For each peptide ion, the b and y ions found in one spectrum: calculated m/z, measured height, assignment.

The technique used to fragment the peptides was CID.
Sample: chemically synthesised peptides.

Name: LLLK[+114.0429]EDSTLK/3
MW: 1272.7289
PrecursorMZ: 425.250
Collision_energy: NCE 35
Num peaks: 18
147.113 1 y1+
224.642 1 y4++
227.175 23 b2+
291.702 6 b4++
340.259 4 b3+
346.677 2 y6++
356.224 5 b5++
361.245 2 y3+
413.737 6 b6++
448.277 6 y4+
467.746 13 y7++
507.777 1 b8++
524.288 100 y8++
563.304 8 y5+
564.319 3 b9++
580.830 21 y9++
582.397 3 b4+
692.346 6 y6+

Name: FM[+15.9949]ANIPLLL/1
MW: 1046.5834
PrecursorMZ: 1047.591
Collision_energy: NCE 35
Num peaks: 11
366.148 3 b3+
455.323 50 y4+
480.191 10 b4+
568.407 5 y5+
593.275 77 b5+
682.450 2 y6+
690.328 4 b6+
753.487 7 y7+
803.412 32 b7+
900.522 6 y8+
916.496 100 b8+

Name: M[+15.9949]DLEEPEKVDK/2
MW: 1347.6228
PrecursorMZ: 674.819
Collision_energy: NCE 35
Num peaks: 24
262.140 21 y2+
263.070 29 b2+
358.203 7 y6++
361.208 14 y3+
376.154 43 b3+
422.724 2 y7++
487.245 9 y8++
489.303 22 y4+
505.196 23 b4+
543.787 52 y9++
544.252 42 b9++
601.301 15 y10++
618.346 13 y5+
634.239 41 b5+
715.398 100 y6+
731.292 1 b6+
844.441 53 y7+
860.334 10 b7+
973.484 54 y8+
988.429 6 b8+
1086.568 23 y9+
1087.498 43 b9+
1201.595 3 y10+
1202.525 30 b10+

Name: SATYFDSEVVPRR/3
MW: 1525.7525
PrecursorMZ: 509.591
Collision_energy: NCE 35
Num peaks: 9
159.076 6 b2+
260.124 9 b3+
421.746 15 y7++
423.187 12 b4+
479.259 12 y8++
552.793 82 y9++
634.325 67 y10++
684.849 100 y11++
685.283 85 b6+

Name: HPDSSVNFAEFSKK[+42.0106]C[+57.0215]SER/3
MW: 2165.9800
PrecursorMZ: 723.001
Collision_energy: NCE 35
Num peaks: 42
235.119 12 b2+
276.116 1 y4++
304.162 1 y2+
361.169 2 y5++
369.164 2 b7++
391.194 4 y3+
425.216 4 y6++
442.698 2 b8++
468.732 5 y7++
478.217 2 b9++
524.210 4 b5+
542.266 18 y8++
551.224 11 y4+
606.788 4 y9++
616.273 3 b11++
623.278 2 b6+
642.306 5 y10++
659.789 7 b12++
715.840 6 y11++
721.330 6 y5+
737.321 5 b7+
772.862 4 y12++
808.889 2 b14++
822.396 6 y13++
849.425 9 y6+
865.912 11 y14++
884.390 4 b8+
888.904 3 b15++
909.428 73 y15++
932.420 1 b16++
936.457 11 y7+
955.427 4 b9+
966.941 90 y16++
996.941 2 b17++
1015.468 100 y17++
1083.525 7 y8+
1084.469 9 b10+
1212.568 4 y9+
1231.538 2 b11+
1283.605 2 y10+
1318.570 2 b12+
1430.673 1 y11+

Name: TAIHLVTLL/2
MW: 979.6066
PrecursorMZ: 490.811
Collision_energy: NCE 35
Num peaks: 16
173.092 2 b2+
245.186 20 y2+
346.234 32 y3+
368.721 6 b7++
404.768 2 y7++
423.235 4 b4+
425.263 79 b8++
440.287 2 y8++
445.302 7 y4+
536.319 6 b5+
558.386 3 y5+
635.388 86 b6+
695.445 4 y6+
736.435 50 b7+
808.529 13 y7+
849.519 100 b8+

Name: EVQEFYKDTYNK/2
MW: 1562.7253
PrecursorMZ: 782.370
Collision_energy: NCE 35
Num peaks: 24
261.156 18 y2+
357.177 8 b3+
424.219 13 y3+
486.219 10 b4+
525.267 96 y4+
539.764 7 y8++
570.764 3 b9++
604.285 9 y9++
633.288 13 b5+
640.294 57 y5+
668.314 65 y10++
709.317 4 b11++
717.849 43 y11++
768.389 62 y6+
796.351 12 b6+
924.446 3 b7+
931.452 100 y7+
1039.473 70 b8+
1078.520 92 y8+
1140.521 12 b9+
1207.563 59 y9+
1303.584 13 b10+
1335.622 15 y10+
1417.627 14 b11+